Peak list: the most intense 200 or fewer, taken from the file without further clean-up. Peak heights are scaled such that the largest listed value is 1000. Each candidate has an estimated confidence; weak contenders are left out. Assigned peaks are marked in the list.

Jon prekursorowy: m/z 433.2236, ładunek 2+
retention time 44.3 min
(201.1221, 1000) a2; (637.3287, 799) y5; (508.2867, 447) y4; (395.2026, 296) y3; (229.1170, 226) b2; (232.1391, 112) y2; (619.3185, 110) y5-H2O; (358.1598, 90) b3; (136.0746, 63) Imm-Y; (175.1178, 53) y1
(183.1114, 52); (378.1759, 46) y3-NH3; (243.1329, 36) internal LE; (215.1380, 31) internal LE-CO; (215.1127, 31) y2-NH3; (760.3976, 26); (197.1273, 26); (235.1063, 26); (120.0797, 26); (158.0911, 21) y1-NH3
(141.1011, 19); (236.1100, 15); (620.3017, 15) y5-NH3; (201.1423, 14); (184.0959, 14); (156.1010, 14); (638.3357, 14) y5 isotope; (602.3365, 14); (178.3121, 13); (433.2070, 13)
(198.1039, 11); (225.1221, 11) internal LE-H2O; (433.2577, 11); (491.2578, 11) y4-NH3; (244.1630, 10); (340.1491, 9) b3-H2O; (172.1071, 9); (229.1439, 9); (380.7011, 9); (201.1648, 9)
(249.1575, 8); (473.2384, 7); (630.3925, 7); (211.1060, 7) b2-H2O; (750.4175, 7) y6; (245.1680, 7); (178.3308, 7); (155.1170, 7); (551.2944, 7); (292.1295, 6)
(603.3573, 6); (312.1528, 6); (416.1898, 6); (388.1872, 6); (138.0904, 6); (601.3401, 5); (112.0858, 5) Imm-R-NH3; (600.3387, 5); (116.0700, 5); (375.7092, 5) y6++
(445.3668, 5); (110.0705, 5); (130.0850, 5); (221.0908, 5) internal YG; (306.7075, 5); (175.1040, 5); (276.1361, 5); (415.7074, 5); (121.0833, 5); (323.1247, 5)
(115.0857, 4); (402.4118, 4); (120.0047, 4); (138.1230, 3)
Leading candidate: DLELYGR - very strong, 99%
Mods: none
Elemental formula: C38H60N10O13
Mass error: -1.7 ppm
Share of listed intensity explained: 87%
Bonds covered: 6 of 6
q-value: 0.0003
Order taken from the database: none

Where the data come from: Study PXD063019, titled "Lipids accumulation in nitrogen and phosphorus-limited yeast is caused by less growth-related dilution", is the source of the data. Organisms in this study: Yarrowia lipolytica and Rhodotorula toruloides. Conditions of this sample: strain: IFO0880; material: cells; method: label-free data-dependent acquisition, Orbitrap Fusion Lumos. Proteolysis: trypsin. The data were collected using HCD fragmentation.